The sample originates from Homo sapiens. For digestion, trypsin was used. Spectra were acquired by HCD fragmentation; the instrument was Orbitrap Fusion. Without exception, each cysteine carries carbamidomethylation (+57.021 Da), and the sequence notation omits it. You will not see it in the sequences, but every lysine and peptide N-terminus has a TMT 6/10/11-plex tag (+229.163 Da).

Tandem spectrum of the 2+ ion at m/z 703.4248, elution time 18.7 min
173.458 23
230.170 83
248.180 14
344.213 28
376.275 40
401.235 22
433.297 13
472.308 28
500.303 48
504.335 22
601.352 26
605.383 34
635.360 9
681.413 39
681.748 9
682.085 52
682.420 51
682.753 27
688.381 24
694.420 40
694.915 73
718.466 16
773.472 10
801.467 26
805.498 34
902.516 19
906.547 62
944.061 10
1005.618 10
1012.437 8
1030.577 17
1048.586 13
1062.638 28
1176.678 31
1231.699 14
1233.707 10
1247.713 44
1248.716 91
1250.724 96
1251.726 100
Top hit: NGVTSLTQK - 99%
Chemical formula: C55[13C]8H110N14[15N]2O19; Error: +0.6 ppm; Share of listed intensity explained: 51%; Backbone bonds with an ion: 8 of 8; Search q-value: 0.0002; Protein: Outer dense fiber protein 2 (ODF2, Q5BJF6)
Annotation: y1+ at 376.275, y2+ at 504.335, y3+ at 605.383, y4+ at 718.466, y5+ at 805.498, y6+ at 906.547, y7+ at 1005.618, y8+ at 1062.638, b1+ at 344.213, b2+ at 401.235, b3+ at 500.303, b4+ at 601.352, b5+ at 688.381, b6+ at 801.467, b7+ at 902.516, b8+ at 1030.577, a3+ at 472.308, a6+ at 773.472, precursor-H2O++ at 694.420, precursor-NH3++ at 694.915, intact tag at 230.170